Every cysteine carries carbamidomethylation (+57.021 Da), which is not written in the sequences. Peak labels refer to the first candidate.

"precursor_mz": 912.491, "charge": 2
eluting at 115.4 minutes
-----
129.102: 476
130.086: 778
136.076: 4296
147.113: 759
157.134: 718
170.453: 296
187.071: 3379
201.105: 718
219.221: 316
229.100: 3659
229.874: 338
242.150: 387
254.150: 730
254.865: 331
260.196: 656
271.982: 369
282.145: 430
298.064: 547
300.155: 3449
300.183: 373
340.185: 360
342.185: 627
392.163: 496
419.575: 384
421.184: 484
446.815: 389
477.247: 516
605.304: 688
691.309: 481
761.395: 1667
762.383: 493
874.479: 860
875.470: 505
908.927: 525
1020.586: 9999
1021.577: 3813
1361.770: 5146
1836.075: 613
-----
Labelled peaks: 147.113 y1; 260.196 y2; 1020.586 y10; 1361.770 y13; 187.071 b2; 300.155 b3; 691.309 b6; 129.102 y1-H2O; 130.086 y1-NH3; 282.145 b3-H2O; 201.105 int. PM-CO; 229.100 int. PM; 242.150 int. IAG; 342.185 int. PMI; 392.163 int. YPM; 421.184 int. PGHE; 605.304 int. PGHEIA; 136.076 imm. Y
Sequence: EGIYPMIPGHEIAGVIK - probable, 90%
Mods: none | Explained intensity: 72% | Cleavages seen: 7 of 16 | Observed mass: 1822.967 Da | Residues the ladder does not order: E1-G2, P5-M6, P8-V15

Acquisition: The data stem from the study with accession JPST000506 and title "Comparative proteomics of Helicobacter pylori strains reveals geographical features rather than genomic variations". Recorded for this sample: organism: Helicobacter pylori. The digest was prepared with trypsin.